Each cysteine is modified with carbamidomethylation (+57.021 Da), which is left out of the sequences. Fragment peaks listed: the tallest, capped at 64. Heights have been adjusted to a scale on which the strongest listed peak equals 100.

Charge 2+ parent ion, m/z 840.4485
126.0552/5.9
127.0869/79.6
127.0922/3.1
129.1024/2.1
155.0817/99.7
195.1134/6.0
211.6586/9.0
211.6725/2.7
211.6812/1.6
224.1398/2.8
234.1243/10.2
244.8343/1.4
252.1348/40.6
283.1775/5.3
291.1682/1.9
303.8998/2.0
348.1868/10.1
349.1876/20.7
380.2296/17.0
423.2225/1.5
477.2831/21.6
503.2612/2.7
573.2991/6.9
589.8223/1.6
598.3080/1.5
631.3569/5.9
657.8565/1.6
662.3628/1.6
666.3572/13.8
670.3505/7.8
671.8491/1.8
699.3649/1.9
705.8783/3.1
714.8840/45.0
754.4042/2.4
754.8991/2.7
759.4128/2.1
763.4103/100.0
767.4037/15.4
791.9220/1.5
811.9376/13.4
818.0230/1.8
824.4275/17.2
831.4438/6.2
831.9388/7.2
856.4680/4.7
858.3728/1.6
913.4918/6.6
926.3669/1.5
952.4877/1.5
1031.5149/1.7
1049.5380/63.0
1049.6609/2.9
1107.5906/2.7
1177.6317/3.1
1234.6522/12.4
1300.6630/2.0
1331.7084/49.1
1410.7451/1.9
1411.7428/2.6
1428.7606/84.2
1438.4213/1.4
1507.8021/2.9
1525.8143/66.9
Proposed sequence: GPPPPGKPQGPPPQGGSK
Certainty: 99%
Elemental formula: C75H118N22O22; Intensity explained: 94%; Cleavages seen: 14 of 17; From protein: Basic salivary proline-rich protein 2 (PRB2, P02812); Taxon: Homo sapiens; Precursor neutral mass: 1678.882 Da
Interpreted peaks: 291.17 y(3) | 348.19 y(4) | 573.30 y(6) | 670.35 y(7) | 767.40 y(8) | 824.43 y(9) | 952.49 y(10) | 1049.54 y(11) | 1177.63 y(12) | 1234.65 y(13) | 1331.71 y(14) | 666.36 y(14)^2 | 1428.76 y(15) | 714.88 y(15)^2 | 1525.81 y(16) | 763.41 y(16)^2 | 811.94 y(17)^2 | 155.08 b(2) | 252.13 b(3) | 349.19 b(4) | 503.26 b(6) | 631.36 b(7) | 856.47 b(9) | 913.49 b(10) | 1107.59 b(12) | 129.10 y(1)-H2O | 1410.75 y(15)-H2O | 1411.74 y(15)-NH3 | 705.88 y(15)-H2O^2 | 1507.80 y(16)-H2O | 754.40 y(16)-H2O^2 | 754.90 y(16)-NH3^2 | 234.12 b(3)-H2O | 657.86 b(14)-H2O^2 | 127.09 a(2) | 224.14 a(3) | 831.44 precursor-H2O^2 | 831.94 precursor-NH3^2 | 195.11 internal-PP | 283.18 internal-PGK | 380.23 internal-PPGK | 477.28 internal-PPPGK

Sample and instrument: The sample was taken from Homo sapiens. Sample conditions: material: stimulated saliva; extract: LysC and trypsin digest; method: nano-LC C18 reversed phase, Q Exactive HF, top12 DDA HCD. The data were collected using HCD fragmentation.